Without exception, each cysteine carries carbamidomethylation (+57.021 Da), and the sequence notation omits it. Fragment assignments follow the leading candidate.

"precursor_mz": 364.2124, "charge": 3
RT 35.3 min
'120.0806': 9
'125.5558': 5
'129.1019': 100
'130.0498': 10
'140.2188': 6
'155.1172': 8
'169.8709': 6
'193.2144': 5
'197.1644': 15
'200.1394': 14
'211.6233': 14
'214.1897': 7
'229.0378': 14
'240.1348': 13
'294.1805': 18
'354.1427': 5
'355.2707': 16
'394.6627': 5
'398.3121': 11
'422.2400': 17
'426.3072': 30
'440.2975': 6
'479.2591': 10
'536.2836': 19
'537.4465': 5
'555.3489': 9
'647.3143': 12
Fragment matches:
120.0806,F immonium
200.1394,int(AK)
211.6233,y4^2+
214.1897,a2
240.1348,y5^2+
294.1805,y2
355.2707,b3
398.3121,a4
422.2400,y4
426.3072,b4
479.2591,y5
536.2836,y6
555.3489,b5
647.3143,y7-H2O
Match: KILAEGGGAKF 0.99
PTMs: none
Chemical formula: C50H83N13O14
Theoretical neutral mass: 1089.6182 Da
Taxon: Homo sapiens
Observed mass: 1089.615 Da
Stretches of unproven order: K1-L3, G8-A9, K10-F11

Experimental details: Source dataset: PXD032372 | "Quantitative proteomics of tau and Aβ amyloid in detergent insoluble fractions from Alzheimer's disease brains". The sample comes from Homo sapiens. Recorded for this sample: material: frontal cortex; clinical group: Alzheimer's disease. Cleavage enzyme: Lys-N. Note that the data were acquired on Orbitrap Eclipse with HCD fragmentation.